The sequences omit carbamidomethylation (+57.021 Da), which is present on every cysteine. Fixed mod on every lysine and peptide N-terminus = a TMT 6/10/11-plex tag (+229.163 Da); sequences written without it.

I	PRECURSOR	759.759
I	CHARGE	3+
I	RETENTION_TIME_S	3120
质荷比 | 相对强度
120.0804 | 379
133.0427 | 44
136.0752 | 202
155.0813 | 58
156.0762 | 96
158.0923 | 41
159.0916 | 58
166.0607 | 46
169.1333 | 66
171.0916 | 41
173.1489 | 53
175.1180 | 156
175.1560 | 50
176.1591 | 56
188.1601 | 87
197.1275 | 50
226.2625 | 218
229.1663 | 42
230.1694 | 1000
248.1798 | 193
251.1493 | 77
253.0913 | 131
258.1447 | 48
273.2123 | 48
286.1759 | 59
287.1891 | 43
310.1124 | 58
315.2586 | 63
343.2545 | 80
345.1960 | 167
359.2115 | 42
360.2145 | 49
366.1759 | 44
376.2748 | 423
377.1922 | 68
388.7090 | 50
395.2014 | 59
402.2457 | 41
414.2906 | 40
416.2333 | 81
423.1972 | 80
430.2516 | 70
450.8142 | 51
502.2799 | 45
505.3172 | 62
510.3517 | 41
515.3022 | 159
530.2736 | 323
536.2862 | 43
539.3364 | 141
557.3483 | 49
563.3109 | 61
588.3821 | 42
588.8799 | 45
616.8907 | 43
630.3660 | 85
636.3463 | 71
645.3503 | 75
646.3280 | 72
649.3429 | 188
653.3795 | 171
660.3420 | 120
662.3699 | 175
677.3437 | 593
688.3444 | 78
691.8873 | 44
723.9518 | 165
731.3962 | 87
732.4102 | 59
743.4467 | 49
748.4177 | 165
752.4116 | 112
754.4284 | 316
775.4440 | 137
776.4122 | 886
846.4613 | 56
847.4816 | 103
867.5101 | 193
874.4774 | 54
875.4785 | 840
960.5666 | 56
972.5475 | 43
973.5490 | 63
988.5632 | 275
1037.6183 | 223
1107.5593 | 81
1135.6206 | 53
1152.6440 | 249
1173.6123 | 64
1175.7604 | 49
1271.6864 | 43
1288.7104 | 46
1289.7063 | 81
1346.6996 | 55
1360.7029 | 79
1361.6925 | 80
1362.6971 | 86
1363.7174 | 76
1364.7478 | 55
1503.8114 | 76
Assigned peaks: 376.2748 [y1 +K] | 539.3364 [y2 +Y] | 653.3795 [y3 +N] | 754.4284 [y4 +T] | 867.5101 [y5 +I] | 1037.6183 [y7 +GI] | 1152.6440 [y8 +N[+0.9840]] | 1289.7063 [y9 +H] | 645.3503 [y9++] | 287.1891 [b1 +G] | 530.2736 [b3 +NE] | 677.3437 [b4 +F] | 776.4122 [b5 +V] | 875.4785 [b6 +V] | 988.5632 [b7 +I] | 563.3109 [b8++ +H] | 649.3429 [b10++ +N[+0.9840]G] | 636.3463 [y3-NH3] | 1135.6206 [y8-NH3] | 1271.6864 [y9-H2O] | 502.2799 [a3] | 748.4177 [a5] | 847.4816 [a6] | 960.5666 [a7] | 251.1493 [int. IH] | 253.0913 [int. HN[+0.9840]] | 310.1124 [int. HN[+0.9840]G] | 366.1759 [int. IHN[+0.9840]] | 423.1972 [int. IHN[+0.9840]G] | 120.0804 [imm. F] | 136.0752 [imm. Y] | 230.1694 [cleaved tag]
Possible sequences: {"GNEFVVIHN[+0.9840]GIITNYK": "99%"}
Calculated monoisotopic mass: 2276.2571 Da; Intensity explained: 60%; Source protein: Glutamine--fructose-6-phosphate aminotransferase [isomerizing] 2 (GFPT2, O94808); Protein's organism: Homo sapiens; Measured neutral mass: 2276.255 Da

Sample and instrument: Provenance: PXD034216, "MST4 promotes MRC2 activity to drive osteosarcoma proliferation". The analysed material came from Homo sapiens. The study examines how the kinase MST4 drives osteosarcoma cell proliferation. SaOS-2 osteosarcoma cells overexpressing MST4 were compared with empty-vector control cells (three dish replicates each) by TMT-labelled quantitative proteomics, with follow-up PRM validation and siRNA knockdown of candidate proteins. Sample conditions: strain: SaOS-2; material: osteosarcoma cells; tmt mix: MST4 overexpression and empty vector control, three replicates each. The protease used was trypsin. Recorded with HCD fragmentation (instrument: Orbitrap Fusion).